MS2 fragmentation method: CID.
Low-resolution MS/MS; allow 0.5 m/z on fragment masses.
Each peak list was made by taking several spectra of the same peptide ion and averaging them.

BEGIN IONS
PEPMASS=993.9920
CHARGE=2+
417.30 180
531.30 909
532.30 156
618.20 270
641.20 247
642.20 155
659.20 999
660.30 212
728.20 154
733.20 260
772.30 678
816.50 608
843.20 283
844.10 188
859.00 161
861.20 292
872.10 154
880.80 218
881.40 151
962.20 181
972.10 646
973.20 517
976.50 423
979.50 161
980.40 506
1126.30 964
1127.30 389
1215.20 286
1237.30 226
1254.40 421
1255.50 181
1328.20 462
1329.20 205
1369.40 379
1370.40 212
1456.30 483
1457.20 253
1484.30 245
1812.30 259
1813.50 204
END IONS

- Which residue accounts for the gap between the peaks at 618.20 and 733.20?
  A residue mass of 115.03, that of aspartate (D), matches the observed gap of 115.00.

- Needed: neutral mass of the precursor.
  From (m/z − 1.00728) × 2 we get 1985.969 Da.

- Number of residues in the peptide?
  16 residues long.

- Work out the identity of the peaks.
  y3 (417.30) | y4 (531.30) | y5 (659.20) | y6 (772.30) | y9 (1126.30) | y10 (1254.40) | y11 (1369.40) | y12 (1484.30) | y13²⁺ (816.50) | y14²⁺ (880.80) | b5 (618.20) | b6 (733.20) | b7 (861.20) | b10 (1215.20) | b11 (1328.20) | b12 (1456.30) | y5-H2O (641.20) | y10-NH3 (1237.30) | b7-H2O (843.20) | b8-H2O (972.10) | a8 (962.20) | y4 iso1 (532.30) | y5 iso1 (660.30) | y9 iso1 (1127.30) | y10 iso1 (1255.50) | b11 iso1 (1329.20) | y11 iso1 (1370.40) | b12 iso1 (1457.20)

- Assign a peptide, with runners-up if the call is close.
  LLEFDDQEPQLQNEIR
Match confidence: confident

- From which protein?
  Phosphoenolpyruvate synthase (ppsA, P23538), residues 527 to 542.

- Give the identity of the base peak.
  Ion y5 is the peak at m/z 659.20: the last 5 residues (QNEIR), charge 1+.